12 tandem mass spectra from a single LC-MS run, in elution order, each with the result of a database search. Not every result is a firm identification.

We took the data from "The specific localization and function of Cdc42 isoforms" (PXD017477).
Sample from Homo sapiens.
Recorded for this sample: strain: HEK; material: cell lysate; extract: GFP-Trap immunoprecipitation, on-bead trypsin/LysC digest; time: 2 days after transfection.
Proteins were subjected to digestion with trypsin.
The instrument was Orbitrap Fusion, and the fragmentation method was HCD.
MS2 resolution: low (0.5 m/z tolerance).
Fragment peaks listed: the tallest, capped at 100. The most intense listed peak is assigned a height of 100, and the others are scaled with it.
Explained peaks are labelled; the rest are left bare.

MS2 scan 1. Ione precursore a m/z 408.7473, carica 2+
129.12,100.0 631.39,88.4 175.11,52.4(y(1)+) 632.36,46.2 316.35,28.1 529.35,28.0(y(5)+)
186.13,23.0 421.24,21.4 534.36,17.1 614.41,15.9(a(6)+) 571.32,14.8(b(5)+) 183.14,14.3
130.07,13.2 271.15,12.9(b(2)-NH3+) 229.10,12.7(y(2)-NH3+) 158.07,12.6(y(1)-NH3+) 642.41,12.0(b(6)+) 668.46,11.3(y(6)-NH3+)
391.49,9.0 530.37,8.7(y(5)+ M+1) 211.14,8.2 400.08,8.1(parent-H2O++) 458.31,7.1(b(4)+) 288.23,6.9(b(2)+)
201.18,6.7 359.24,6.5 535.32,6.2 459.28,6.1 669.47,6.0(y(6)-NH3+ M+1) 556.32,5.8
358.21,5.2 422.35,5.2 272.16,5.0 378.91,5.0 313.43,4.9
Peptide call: MRVALAR (prob. 30%) / MRAVLAR (prob. 15%) / MRGLLAR (prob. 15%)
The fragments do not clearly separate these candidates.

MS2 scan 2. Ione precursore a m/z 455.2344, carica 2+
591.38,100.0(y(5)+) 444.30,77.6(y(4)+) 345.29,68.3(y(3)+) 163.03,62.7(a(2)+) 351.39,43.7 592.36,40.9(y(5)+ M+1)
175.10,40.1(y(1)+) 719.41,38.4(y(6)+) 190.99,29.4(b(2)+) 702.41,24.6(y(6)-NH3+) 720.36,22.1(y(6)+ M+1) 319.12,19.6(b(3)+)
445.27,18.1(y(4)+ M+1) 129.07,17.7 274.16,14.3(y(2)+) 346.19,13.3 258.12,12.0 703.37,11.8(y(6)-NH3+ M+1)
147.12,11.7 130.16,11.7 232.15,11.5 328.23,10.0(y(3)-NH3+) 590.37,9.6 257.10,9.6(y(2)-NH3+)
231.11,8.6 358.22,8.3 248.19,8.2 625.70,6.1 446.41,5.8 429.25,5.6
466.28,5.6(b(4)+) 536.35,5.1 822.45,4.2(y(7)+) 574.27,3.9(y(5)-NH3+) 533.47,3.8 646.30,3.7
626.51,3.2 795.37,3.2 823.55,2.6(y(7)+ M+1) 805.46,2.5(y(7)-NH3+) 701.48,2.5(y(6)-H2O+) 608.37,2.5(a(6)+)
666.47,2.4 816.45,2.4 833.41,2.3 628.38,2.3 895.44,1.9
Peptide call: SCQFVAVR (prob. 90%)
Taxon: Homo sapiens

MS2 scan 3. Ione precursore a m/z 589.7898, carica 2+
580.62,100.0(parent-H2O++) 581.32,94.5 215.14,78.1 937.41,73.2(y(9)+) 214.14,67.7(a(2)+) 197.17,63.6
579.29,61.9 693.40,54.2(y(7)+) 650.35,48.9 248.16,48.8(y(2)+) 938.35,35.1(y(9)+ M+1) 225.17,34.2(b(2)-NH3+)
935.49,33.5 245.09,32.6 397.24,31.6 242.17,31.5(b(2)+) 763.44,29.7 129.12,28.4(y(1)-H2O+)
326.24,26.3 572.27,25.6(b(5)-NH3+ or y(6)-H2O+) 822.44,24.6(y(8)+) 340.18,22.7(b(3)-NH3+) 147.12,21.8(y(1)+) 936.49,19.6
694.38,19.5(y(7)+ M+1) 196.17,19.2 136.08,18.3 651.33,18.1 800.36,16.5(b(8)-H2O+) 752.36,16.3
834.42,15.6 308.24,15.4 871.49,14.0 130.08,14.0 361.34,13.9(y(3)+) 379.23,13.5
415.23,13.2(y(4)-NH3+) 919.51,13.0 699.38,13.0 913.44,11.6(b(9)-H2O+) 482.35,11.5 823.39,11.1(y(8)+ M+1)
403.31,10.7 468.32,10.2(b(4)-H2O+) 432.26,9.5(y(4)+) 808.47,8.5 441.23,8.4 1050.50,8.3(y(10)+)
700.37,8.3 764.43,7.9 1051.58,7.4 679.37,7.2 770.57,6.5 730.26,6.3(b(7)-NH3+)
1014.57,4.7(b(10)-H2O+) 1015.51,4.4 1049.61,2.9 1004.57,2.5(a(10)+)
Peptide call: QLDECASAITK (prob. 90%)
Taxon: Homo sapiens

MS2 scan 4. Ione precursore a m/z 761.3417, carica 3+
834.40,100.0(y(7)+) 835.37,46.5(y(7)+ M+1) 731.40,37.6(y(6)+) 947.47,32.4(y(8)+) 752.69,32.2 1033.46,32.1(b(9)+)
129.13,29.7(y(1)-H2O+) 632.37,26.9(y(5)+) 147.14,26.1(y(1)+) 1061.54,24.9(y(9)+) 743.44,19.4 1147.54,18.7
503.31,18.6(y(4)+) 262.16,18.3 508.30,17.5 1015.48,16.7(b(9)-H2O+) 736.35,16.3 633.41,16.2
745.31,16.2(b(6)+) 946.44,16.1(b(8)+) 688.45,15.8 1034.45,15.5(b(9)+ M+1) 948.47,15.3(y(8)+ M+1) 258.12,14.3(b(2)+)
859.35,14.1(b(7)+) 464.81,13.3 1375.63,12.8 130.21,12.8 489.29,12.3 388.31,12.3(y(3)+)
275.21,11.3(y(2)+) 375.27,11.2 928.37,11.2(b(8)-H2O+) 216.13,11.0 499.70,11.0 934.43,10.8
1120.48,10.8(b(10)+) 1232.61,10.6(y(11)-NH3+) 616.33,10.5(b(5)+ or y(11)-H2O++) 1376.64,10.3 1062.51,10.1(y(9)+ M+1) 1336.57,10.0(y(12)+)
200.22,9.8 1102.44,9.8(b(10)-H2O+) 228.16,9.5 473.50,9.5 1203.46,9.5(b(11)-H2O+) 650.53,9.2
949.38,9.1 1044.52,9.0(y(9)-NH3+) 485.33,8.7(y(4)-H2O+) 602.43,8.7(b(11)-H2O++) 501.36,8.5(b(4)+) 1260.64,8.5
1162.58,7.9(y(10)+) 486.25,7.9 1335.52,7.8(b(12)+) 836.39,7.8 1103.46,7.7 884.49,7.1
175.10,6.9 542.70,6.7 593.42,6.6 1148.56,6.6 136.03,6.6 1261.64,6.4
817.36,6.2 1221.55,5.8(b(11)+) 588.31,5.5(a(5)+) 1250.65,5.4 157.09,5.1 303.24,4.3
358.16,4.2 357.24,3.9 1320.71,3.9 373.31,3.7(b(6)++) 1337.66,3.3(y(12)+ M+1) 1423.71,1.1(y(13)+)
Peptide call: KENEDENSSSTNLCVEDLQK (prob. 90%)
Taxon: Homo sapiens

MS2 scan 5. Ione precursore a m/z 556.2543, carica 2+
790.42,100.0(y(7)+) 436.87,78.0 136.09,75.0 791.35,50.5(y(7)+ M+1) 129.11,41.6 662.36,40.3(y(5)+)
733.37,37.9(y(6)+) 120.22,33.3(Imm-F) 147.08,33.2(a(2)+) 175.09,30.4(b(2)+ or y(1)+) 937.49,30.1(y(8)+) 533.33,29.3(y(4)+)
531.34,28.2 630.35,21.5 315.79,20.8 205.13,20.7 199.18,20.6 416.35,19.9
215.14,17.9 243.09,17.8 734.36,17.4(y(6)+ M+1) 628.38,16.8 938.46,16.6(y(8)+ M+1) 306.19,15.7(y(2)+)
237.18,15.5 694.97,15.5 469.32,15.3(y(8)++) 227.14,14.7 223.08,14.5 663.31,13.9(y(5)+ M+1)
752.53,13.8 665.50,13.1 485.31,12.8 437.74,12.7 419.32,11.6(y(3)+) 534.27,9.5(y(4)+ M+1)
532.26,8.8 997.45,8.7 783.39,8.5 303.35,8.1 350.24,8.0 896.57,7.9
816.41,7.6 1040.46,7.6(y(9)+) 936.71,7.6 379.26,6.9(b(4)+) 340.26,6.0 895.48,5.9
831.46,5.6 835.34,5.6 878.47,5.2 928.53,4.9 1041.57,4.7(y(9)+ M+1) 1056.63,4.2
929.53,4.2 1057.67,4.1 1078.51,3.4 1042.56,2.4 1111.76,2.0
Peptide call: ACFGAENLMR (prob. 90%)
Taxon: Homo sapiens

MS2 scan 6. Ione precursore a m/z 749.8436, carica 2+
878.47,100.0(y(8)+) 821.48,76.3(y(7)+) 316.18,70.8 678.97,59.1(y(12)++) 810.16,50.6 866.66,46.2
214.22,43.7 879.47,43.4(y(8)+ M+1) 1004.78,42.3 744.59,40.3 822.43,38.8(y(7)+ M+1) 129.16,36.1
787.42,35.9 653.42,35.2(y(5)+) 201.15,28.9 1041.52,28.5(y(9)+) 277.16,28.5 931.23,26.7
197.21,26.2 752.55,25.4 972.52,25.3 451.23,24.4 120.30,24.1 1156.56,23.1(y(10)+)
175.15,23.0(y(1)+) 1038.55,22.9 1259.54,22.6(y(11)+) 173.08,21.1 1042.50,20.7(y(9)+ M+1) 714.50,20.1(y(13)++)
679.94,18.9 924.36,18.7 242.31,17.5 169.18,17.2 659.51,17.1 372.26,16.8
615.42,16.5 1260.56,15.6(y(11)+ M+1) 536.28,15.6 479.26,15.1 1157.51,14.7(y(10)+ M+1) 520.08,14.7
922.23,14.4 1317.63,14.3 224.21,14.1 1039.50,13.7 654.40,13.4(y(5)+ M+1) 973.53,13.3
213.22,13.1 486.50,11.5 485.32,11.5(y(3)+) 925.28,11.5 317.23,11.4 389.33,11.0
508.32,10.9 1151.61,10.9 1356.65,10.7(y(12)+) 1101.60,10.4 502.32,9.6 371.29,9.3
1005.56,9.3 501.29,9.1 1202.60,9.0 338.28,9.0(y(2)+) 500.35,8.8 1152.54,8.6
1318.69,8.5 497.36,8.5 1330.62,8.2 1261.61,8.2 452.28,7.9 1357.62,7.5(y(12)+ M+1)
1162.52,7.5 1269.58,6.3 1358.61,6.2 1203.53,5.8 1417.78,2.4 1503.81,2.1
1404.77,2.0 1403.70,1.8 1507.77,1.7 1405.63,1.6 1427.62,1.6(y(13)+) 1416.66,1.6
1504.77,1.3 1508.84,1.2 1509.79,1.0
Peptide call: AAPCDYGPAPAFYR (prob. 90%)
Taxon: Homo sapiens

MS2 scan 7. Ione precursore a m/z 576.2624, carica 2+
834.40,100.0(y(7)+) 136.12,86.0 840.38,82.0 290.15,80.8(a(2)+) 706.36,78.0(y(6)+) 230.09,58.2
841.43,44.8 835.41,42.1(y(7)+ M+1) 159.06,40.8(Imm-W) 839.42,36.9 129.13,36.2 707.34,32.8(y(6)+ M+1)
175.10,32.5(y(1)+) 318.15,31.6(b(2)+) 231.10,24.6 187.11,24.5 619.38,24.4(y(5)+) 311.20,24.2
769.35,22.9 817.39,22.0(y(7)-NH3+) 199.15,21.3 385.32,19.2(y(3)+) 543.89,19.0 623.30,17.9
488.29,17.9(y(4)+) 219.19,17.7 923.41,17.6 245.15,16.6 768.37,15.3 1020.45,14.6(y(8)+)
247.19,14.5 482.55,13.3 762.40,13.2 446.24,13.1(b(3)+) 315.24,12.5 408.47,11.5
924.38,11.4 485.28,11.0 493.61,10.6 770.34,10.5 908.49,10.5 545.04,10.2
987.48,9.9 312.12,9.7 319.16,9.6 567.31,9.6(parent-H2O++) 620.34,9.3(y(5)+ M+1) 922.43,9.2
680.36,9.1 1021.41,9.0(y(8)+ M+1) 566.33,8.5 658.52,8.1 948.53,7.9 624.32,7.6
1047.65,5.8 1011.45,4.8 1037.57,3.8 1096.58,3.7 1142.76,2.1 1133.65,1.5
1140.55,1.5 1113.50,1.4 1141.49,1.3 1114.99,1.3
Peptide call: MWQSMCPLR (prob. 90%)
Taxon: Homo sapiens

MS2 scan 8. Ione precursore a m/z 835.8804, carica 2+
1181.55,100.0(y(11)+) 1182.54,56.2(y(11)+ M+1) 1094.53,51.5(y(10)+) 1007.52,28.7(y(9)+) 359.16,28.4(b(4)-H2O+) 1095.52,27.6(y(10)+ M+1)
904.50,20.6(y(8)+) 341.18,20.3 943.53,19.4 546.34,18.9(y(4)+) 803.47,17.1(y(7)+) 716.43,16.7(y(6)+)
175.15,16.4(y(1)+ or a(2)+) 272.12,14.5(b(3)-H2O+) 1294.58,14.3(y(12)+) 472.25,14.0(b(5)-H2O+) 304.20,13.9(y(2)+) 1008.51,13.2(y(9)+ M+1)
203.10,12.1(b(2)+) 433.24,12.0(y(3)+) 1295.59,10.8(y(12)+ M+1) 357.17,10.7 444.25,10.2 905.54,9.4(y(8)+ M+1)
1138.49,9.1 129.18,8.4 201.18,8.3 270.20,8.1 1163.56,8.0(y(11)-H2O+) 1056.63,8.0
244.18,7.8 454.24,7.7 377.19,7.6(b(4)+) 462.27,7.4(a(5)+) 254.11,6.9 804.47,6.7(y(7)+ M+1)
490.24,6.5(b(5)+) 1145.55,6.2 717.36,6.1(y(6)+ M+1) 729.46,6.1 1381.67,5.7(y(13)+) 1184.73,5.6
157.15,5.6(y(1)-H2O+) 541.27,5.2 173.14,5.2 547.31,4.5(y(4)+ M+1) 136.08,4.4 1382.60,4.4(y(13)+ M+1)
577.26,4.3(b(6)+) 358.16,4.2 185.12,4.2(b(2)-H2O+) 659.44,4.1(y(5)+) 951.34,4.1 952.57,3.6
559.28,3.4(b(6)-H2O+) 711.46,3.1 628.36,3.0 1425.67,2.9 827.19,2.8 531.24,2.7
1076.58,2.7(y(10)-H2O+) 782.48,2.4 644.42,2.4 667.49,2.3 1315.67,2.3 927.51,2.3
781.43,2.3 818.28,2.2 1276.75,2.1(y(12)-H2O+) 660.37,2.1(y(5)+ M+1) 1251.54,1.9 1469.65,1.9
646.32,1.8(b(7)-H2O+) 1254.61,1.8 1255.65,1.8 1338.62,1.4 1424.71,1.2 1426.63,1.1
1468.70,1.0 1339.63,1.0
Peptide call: DSSSLSSCTSGILEER (prob. 90%)
Taxon: Homo sapiens

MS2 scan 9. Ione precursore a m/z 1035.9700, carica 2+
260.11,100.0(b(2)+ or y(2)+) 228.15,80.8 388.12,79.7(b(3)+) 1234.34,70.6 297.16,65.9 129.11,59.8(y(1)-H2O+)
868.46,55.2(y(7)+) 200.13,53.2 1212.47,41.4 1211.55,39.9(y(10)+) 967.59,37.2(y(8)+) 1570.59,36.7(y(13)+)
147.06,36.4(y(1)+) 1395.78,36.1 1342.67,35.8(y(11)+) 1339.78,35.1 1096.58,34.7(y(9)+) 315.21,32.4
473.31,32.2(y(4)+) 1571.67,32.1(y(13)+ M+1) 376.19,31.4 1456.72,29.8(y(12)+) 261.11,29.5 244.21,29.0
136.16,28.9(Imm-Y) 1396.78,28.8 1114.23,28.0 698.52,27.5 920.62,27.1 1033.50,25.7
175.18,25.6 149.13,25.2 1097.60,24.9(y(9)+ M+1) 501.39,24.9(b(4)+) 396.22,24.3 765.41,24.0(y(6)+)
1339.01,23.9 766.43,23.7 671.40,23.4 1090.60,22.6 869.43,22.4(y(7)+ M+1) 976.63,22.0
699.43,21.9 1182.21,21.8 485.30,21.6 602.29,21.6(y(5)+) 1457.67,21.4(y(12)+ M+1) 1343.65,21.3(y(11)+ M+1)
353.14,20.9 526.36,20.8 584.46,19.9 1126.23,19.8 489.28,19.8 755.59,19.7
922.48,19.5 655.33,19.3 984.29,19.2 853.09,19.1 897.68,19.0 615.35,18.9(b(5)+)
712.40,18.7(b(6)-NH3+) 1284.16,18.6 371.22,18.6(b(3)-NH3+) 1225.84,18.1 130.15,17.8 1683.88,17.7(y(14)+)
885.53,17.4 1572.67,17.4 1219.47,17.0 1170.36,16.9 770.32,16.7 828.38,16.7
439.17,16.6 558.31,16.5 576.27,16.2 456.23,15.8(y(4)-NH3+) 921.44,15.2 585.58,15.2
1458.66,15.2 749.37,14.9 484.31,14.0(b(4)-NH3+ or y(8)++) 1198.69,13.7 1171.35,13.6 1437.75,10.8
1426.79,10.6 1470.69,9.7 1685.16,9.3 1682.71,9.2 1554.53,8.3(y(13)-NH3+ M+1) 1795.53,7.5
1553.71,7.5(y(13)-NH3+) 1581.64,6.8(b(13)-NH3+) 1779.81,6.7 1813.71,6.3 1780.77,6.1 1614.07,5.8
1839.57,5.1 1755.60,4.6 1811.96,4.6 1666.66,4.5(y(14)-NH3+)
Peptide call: MQQLNNMDEVCYENVLK (prob. 90%)
Taxon: Homo sapiens

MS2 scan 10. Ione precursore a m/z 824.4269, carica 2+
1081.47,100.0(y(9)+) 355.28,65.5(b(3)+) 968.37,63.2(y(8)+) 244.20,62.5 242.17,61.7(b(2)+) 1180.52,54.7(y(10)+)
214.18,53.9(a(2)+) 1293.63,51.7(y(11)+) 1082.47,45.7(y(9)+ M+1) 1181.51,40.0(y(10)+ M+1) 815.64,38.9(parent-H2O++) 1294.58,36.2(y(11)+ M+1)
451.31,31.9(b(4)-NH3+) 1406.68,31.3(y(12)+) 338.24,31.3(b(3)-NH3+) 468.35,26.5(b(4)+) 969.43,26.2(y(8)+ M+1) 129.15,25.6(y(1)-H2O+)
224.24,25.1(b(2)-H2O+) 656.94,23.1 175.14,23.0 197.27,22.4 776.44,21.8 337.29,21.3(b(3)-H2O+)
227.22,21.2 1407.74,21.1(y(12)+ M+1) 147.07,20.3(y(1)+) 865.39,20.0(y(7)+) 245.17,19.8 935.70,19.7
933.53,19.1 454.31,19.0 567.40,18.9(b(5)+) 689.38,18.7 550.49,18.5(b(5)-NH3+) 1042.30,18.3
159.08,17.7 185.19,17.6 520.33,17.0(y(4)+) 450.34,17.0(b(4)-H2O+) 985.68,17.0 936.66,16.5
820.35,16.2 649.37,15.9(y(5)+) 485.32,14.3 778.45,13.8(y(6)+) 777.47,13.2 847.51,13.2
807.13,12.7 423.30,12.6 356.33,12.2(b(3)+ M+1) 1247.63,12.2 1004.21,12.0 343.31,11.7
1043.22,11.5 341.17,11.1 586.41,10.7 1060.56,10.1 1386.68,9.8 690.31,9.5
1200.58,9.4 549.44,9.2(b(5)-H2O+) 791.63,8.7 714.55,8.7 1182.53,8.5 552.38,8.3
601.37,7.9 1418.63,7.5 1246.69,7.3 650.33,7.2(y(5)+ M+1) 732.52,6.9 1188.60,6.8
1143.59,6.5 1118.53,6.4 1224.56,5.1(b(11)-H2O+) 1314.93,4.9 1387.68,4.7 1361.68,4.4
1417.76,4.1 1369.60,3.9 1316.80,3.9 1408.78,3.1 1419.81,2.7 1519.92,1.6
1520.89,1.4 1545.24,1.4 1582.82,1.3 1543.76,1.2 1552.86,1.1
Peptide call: QLILVLCSEENMQK (prob. 90%)
Taxon: Homo sapiens

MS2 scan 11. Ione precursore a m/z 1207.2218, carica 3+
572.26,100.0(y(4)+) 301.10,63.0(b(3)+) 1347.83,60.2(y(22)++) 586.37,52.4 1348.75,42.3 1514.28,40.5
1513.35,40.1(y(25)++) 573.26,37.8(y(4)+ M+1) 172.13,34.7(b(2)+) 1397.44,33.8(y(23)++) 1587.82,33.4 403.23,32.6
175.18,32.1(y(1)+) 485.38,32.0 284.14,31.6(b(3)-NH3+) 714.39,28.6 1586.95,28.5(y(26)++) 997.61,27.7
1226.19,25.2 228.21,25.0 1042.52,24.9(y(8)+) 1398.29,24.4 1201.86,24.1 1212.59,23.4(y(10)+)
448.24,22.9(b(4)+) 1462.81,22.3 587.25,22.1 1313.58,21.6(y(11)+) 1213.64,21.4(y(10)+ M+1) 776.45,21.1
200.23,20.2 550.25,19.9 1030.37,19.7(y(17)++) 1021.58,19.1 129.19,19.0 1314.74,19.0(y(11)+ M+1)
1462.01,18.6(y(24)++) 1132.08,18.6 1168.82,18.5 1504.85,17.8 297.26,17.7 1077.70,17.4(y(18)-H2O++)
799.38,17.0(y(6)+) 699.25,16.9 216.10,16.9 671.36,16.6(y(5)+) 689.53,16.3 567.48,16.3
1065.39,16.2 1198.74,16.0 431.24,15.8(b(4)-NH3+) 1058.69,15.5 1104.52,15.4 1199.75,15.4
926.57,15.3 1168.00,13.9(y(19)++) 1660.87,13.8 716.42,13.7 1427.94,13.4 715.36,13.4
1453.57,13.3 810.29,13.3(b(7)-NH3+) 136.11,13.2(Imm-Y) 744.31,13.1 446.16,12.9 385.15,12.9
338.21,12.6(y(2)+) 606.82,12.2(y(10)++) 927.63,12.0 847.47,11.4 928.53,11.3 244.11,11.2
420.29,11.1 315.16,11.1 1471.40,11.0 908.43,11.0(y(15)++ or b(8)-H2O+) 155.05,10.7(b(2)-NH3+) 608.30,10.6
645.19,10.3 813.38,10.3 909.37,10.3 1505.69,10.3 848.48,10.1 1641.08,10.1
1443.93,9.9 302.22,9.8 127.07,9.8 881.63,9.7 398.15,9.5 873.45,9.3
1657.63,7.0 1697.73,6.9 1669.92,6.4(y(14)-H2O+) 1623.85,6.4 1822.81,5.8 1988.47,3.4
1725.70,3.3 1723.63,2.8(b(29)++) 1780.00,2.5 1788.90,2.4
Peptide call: GNEFFCEVDEDYIQDKFNLTGLNEQVPHYR (prob. 90%)
Taxon: Homo sapiens

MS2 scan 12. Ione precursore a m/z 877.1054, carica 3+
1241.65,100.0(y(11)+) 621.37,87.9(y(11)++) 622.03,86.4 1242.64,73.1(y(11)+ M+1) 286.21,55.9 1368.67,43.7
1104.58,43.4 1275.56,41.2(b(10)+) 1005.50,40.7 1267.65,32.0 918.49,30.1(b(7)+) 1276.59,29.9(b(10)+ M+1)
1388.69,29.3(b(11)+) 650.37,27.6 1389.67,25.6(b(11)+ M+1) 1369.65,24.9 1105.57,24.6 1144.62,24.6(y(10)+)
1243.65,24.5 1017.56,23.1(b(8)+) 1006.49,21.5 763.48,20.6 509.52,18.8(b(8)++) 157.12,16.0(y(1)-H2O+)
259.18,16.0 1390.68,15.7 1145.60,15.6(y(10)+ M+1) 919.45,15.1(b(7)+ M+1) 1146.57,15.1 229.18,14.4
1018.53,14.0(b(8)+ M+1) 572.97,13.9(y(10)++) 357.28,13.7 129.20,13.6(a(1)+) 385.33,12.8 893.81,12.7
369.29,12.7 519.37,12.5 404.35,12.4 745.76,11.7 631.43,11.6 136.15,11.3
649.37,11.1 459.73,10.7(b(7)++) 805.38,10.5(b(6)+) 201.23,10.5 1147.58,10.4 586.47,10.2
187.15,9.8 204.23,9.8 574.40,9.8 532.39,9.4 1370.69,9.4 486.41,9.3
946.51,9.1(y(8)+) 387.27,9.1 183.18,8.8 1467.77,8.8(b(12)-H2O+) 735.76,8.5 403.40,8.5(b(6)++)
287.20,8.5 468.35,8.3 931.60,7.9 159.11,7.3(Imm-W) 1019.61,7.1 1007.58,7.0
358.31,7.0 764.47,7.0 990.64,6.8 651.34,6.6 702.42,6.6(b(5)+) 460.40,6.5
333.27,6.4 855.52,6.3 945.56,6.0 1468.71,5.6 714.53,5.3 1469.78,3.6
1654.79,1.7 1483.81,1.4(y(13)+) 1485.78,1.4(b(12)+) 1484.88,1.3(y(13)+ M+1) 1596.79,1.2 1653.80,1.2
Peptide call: RWMEVCLVEELPPTTELEEGLR (prob. 90%)
Taxon: Homo sapiens